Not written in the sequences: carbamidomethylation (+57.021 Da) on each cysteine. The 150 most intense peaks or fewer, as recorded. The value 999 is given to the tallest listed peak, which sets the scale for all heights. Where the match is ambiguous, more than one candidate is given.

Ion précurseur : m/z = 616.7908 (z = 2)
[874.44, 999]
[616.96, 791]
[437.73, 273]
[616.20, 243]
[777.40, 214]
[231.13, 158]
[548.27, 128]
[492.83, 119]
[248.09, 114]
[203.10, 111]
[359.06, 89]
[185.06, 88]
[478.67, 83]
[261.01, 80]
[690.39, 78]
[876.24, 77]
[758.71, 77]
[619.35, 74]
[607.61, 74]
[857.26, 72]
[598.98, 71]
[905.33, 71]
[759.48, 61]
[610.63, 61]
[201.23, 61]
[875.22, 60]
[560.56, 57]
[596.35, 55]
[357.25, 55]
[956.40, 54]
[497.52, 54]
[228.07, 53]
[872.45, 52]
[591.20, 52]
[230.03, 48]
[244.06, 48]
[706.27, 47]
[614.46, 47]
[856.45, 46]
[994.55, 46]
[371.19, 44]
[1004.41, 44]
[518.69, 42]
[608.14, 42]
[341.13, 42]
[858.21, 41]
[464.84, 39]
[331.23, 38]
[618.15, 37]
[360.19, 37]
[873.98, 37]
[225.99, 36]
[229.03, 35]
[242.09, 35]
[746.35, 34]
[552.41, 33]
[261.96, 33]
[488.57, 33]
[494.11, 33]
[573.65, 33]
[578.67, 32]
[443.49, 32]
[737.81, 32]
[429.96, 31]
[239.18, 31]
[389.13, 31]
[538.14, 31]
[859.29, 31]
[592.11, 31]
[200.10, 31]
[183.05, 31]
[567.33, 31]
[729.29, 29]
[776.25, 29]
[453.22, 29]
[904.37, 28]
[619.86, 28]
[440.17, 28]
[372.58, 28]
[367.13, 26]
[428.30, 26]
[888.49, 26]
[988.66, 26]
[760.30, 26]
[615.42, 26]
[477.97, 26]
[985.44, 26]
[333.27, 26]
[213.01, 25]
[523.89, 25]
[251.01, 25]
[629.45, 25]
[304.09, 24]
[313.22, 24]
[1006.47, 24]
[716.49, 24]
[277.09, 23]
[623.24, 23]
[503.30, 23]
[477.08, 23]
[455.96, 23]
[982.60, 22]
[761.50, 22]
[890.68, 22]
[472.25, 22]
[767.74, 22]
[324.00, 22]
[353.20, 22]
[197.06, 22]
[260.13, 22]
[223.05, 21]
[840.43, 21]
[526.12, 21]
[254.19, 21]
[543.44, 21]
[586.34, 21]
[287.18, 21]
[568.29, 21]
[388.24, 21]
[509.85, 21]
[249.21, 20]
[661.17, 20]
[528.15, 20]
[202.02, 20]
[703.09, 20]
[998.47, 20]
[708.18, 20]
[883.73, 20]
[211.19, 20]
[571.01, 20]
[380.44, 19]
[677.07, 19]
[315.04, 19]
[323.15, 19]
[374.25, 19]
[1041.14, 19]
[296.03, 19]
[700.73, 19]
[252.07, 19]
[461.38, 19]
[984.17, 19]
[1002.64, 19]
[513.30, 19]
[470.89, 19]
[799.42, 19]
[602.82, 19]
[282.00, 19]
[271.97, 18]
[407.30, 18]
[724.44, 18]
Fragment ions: y5 = 548.27; y6 +A = 619.35; y7 +A = 690.39; y8 +S = 777.40; y9 +P = 874.44; y9²⁺ = 437.73; b2 +DD = 231.13; b3 +Q = 359.06; y10-H2O²⁺ = 492.83; b2-H2O = 213.01; b3-H2O = 341.13; b5-NH3 = 526.12; a2 = 203.10
Top hit: DDQPSAASTVNK
How sure: 99%
Modified residues: none | Calculated mass: 1231.5681 Da | Bonds covered: 6 of 11 | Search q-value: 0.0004 | Source protein: Rho family-interacting cell polarization regulator 1 (Ripor1, Q68FE6) | Residues: 322-333 | Species: Mus musculus | Observed mass: 1231.567 Da

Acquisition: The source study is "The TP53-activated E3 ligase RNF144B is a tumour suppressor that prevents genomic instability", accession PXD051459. The sample was obtained from Mus musculus. The peptides result from digestion with trypsin. Acquisition: HCD on Orbitrap Eclipse. Expect fragment mass errors of up to 0.5 m/z.